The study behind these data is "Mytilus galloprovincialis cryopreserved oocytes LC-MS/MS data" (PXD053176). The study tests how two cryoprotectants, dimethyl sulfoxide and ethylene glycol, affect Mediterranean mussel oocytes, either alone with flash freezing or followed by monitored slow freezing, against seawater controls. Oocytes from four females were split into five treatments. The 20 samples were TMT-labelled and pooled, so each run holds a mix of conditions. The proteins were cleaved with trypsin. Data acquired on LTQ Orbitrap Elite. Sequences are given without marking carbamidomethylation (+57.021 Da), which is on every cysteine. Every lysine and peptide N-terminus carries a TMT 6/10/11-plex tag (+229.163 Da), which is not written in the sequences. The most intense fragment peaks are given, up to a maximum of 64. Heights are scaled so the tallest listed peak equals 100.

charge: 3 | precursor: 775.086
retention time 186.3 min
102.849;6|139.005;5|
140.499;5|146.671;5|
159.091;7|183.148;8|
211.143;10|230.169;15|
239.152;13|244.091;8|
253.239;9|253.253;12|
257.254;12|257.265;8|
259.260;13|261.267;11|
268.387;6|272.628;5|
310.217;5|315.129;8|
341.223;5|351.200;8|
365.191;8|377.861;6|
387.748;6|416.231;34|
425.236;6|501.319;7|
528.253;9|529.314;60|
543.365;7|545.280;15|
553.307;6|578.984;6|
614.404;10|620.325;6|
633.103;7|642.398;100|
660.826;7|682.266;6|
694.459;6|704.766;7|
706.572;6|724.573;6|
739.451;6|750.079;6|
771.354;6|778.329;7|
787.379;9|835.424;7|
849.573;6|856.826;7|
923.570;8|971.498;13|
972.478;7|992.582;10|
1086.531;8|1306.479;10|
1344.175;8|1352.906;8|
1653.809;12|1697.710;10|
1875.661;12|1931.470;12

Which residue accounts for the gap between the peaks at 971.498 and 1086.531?
The gap equals 115.033 and corresponds to aspartate (D), which has a residue mass of 115.027.

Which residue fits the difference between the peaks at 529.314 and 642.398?
Difference 113.084, in line with leucine or isoleucine (L/I) (residue mass 113.084).

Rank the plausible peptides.
ADLLPLASVQDALQNPLCR
Reliability: 0.99

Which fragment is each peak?
int. LP-CO at 183.15, int. LP at 211.14, intact tag at 230.17, int. QD at 244.09, int. QDA at 315.13, b2 at 416.23, a3 at 501.32, y4-NH3 at 528.25, b3 at 529.31, y4 at 545.28, a4 at 614.40, b4 at 642.40, b5 at 739.45, y6 at 787.38, b7 at 923.57, y8 at 971.50, b8-H2O at 992.58, y9 at 1086.53

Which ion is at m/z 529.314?
m/z 529.314 represents b3, namely the first 3 residues (ADL), charge 1+.

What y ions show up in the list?
y4, y6, y8 and y9.

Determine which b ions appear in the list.
b2, b3, b4, b5 and b7.